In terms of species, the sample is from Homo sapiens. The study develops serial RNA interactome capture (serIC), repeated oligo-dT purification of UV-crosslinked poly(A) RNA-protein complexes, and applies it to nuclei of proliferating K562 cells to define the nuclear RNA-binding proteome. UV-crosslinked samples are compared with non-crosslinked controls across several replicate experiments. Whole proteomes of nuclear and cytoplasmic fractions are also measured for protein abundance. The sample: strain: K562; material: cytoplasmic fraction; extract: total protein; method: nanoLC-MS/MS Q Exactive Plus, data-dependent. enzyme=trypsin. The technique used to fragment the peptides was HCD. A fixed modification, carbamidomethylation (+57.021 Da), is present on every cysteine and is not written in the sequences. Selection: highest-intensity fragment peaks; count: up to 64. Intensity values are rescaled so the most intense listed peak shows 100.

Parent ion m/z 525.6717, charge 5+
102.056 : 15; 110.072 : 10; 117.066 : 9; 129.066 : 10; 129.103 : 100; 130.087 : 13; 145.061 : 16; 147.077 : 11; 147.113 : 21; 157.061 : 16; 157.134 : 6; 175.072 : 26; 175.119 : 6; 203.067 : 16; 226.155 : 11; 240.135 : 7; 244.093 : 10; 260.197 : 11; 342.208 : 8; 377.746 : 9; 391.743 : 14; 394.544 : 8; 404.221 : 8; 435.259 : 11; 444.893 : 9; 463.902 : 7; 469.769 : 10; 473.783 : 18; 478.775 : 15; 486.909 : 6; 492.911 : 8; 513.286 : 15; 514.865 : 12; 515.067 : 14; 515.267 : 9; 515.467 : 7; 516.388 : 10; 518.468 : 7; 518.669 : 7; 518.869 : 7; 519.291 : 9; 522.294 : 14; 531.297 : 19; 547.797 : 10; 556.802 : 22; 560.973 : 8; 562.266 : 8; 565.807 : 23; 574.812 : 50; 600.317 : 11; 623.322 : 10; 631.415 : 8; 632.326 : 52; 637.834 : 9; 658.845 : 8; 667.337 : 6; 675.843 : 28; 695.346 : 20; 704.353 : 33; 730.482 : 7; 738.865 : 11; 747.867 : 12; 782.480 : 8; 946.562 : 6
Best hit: PKSKELVSSSSSGSDSDSEVDKKLK
Est. probability: 99%
PTMs: none; Chemical formula: C108H186N30O45; Precursor mass error: +1.2 ppm; Neutral mass: 2623.322 Da
Fragment annotation:
102.056 : 15 <immonium E>; 110.072 : 10 <unknown>; 117.066 : 9 <int. SG-CO>; 129.066 : 10 <unknown>; 129.103 : 100 <y1-H2O+>; 130.087 : 13 <y1-NH3+>; 145.061 : 16 <int. SG>; 147.077 : 11 <int. SS-CO>; 147.113 : 21 <y1+>; 157.061 : 16 <int. SS-H2O>; 157.134 : 6 <unknown>; 175.072 : 26 <int. SS>; 175.119 : 6 <unknown>; 203.067 : 16 <int. SD>; 226.155 : 11 <b2+>; 240.135 : 7 <unknown>; 244.093 : 10 <unknown>; 260.197 : 11 <y2+>; 342.208 : 8 <b6++>; 377.746 : 9 <unknown>; 391.743 : 14 <b7++>; 394.544 : 8 <unknown>; 404.221 : 8 <unknown>; 435.259 : 11 <b8++>; 444.893 : 9 <unknown>; 463.902 : 7 <unknown>; 469.769 : 10 <b9-H2O++>; 473.783 : 18 <y8++>; 478.775 : 15 <b9++>; 486.909 : 6 <unknown>; 492.911 : 8 <b15+++>; 513.286 : 15 <b10-H2O++>; 514.865 : 12 <unknown>; 515.067 : 14 <unknown>; 515.267 : 9 <unknown>; 515.467 : 7 <unknown>; 516.388 : 10 <y4+>; 518.468 : 7 <unknown>; 518.669 : 7 <unknown>; 518.869 : 7 <unknown>; 519.291 : 9 <unknown>; 522.294 : 14 <b10++>; 531.297 : 19 <y9++>; 547.797 : 10 <unknown>; 556.802 : 22 <b11-H2O++>; 560.973 : 8 <unknown>; 562.266 : 8 <unknown>; 565.807 : 23 <b11++>; 574.812 : 50 <y10++>; 600.317 : 11 <b12-H2O++>; 623.322 : 10 <y11-H2O++>; 631.415 : 8 <y5+>; 632.326 : 52 <y11++>; 637.834 : 9 <b13++>; 658.845 : 8 <unknown>; 667.337 : 6 <unknown>; 675.843 : 28 <y12++>; 695.346 : 20 <y13-H2O++>; 704.353 : 33 <y13++>; 730.482 : 7 <y6+>; 738.865 : 11 <b15++>; 747.867 : 12 <y14++>; 782.480 : 8 <b7+>; 946.562 : 6 <y8+>